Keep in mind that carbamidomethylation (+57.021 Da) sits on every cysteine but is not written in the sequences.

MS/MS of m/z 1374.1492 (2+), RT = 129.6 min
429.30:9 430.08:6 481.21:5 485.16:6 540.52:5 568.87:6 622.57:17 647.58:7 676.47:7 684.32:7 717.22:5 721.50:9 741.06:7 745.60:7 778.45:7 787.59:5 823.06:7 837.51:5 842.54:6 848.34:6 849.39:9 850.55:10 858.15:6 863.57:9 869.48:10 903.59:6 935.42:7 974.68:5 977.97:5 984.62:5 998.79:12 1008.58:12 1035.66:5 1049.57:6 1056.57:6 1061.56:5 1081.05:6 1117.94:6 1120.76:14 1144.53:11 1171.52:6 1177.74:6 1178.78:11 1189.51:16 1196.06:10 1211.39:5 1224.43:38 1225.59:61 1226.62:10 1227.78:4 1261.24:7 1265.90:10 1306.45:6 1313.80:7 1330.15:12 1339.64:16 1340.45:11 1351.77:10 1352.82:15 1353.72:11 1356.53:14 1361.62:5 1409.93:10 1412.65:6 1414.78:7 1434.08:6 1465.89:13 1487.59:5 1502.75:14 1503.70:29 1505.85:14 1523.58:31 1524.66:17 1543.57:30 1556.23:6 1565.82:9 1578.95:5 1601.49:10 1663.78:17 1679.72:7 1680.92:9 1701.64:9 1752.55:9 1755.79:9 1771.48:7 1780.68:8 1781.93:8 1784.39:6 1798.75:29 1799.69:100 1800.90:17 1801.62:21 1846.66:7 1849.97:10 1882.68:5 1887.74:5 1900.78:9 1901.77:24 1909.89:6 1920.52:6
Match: (-17.03)-QFVACQMTPAKYDSTTLTVGAGDFR
Confidence: very high, 99%
Modifications: cyclisation to pyroglutamate on the N-terminus
Chemical formula: C120H183N31O39S2
Calculated monoisotopic mass: 2746.2731 Da
Mass error: +3.9 ppm
Share of listed intensity explained: 18%
Cleavages seen: 10 of 24
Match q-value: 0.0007
Protein match: DNA topoisomerase 1 (topA, P06612)
Protein positions: 397-421
Neutral mass: 2746.284 Da
Stretches of unproven order: Q1-A4, C5-Q6, A10-K11, S14-T16, L17-T18, V19-R25
Assignments:
429.30  b4
717.22  b6
721.50  y7
848.34  b7
935.42  y9
1224.43  y12
1339.64  y13
1340.45  y13 isotope
1502.75  y14
1523.58  b13
1524.66  b13 isotope
1701.64  y16
1798.75  y17

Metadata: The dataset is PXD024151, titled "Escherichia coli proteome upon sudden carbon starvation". Origin (species): Escherichia coli. For digestion, trypsin was used. Instrument used: LTQ Orbitrap Elite. Fragmentation used: CID. MS2 resolution: low (0.5 m/z tolerance).